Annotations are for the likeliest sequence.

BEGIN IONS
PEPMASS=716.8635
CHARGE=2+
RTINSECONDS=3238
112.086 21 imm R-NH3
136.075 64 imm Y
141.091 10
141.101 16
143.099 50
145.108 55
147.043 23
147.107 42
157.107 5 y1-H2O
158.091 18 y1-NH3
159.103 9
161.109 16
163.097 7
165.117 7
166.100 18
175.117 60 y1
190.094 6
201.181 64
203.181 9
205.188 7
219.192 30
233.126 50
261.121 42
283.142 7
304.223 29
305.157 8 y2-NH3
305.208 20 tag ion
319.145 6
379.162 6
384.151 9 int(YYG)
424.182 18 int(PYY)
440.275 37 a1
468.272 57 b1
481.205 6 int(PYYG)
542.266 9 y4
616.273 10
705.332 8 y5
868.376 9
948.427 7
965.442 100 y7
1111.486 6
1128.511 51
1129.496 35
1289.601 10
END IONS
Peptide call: [+304.2054]-YPYYGYFR (0.98)
PTMs: an iTRAQ 8-plex tag on the N-terminus
Theoretical neutral mass: 1431.7130 Da
Mass error: -0.4 ppm
Intensity explained: 41%
Precursor neutral mass: 1431.712 Da

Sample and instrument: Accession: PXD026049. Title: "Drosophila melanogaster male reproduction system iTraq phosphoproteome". organism=Drosophila melanogaster. The study asks how Wolbachia (wMel) infection changes the phosphoproteome of the male reproductive system of Drosophila melanogaster, in relation to spermatogenesis. Male reproductive systems from Wolbachia-infected flies and uninfected (Wolbachia-free) flies were compared in three biological replicates each using iTRAQ labelling and phosphopeptide enrichment. The sample: material: male reproductive system (testis, accessory gland, ejaculatory duct, ejaculatory bulb); extract: TiO2 phosphopeptide enrichment; mixed conditions: Wolbachia wMel-infected and uninfected males, 3 replicates each. The sample was digested using trypsin. MS2 spectra: HCD, acquired on Q Exactive HF.